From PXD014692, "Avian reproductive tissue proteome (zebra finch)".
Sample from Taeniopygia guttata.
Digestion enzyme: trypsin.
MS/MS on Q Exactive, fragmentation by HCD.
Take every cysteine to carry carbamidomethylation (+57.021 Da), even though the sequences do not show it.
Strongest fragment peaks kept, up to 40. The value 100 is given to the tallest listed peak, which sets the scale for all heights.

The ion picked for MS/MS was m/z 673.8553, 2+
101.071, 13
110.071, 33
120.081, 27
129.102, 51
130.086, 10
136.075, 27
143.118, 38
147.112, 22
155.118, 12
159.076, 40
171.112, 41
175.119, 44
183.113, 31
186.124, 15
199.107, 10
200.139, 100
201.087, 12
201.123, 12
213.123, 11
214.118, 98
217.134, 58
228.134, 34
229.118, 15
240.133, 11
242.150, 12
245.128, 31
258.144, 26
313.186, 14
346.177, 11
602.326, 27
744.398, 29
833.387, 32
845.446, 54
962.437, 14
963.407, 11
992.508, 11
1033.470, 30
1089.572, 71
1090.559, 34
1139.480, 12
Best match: SAVPFTAATASAPR, 99%
Modifications: none; Monoisotopic mass: 1345.6990 Da; Backbone bonds with an ion: 7 of 13; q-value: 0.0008; Protein match: PDZ and LIM domain 1 (PDLIM1, A0A674HLG4); Location: 123-136
Annotation: immonium F 120.08, b(2) 159.08, y(1) 175.12, b(3)-18 240.13, b(3) 258.14, internal PFT 346.18, y(6) 602.33, y(8) 744.40, y(9) 845.45, y(10) 992.51, y(11) 1089.57
Likely interfering peptide: VNVAECGGEALAR/2 at m/z 673.33, with b(2) 214.12, b(3) 313.19, y(8) 833.39, y(9) 962.44, y(10) 1033.47